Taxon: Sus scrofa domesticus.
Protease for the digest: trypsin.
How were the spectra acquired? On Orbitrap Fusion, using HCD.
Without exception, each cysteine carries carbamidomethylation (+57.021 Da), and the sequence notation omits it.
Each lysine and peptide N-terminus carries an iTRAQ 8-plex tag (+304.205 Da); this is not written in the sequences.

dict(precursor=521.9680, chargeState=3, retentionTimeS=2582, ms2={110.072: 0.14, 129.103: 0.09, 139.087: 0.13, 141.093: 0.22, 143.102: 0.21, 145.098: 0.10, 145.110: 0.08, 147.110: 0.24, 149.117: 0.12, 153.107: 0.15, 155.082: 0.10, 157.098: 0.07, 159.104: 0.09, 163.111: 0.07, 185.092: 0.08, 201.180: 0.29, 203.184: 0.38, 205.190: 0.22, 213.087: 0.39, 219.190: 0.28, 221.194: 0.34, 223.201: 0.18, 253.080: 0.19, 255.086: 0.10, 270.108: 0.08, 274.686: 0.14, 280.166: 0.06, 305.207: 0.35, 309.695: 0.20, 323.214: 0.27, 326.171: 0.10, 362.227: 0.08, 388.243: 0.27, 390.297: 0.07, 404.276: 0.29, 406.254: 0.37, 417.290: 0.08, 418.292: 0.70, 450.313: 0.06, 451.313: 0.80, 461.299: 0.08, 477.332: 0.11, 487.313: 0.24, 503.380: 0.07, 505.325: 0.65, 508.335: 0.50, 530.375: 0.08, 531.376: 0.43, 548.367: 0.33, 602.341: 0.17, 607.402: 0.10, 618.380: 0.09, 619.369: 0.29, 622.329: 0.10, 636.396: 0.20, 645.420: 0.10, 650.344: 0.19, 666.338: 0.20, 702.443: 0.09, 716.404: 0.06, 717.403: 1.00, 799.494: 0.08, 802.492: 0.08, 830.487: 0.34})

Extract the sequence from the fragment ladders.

Neutral precursor mass: 1562.882 Da, from m/z 521.9680 at charge 3+.

y series, reading in from the C-terminus, initial value water plus a proton (19.018):
y1 451.313: +432.295 = K(+304.21)
y2 548.367: +97.054 = P
y3 645.420: +97.053 = P
y4 702.443: +57.023 = G
y5 799.494: +97.051 = P
Final y -> MH+: 764.40 = a gap that this step does not resolve

For the b series, read from the N-terminus and start from a proton (1.007):
b1 404.276: +403.269 = V with the terminal +304.21
b3 666.338: +262.062 = perhaps D + M(+15.99), or M + M (order unknown)

From b 666.338, y 799.494 and the neutral mass: 99.06 = V

These steps get as far as V<262.062>VPGPPK, leaving the gaps open.

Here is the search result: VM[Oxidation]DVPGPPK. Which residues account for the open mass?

262.062: M[Oxidation]D, 262.062 by calculation
Peptide mass: 1562.895 Da (calculated).

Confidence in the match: very strong, 99%
Peak labels: y1 at 451.313 | y2 at 548.367 | b1 at 404.276 | y3(2+) at 323.214 | b2-CH4SO at 487.313 | b3 at 666.338 | b3-CH4SO at 602.341 | y2(2+) at 274.686 | y3 at 645.420 | y4 at 702.443 | y5 at 799.494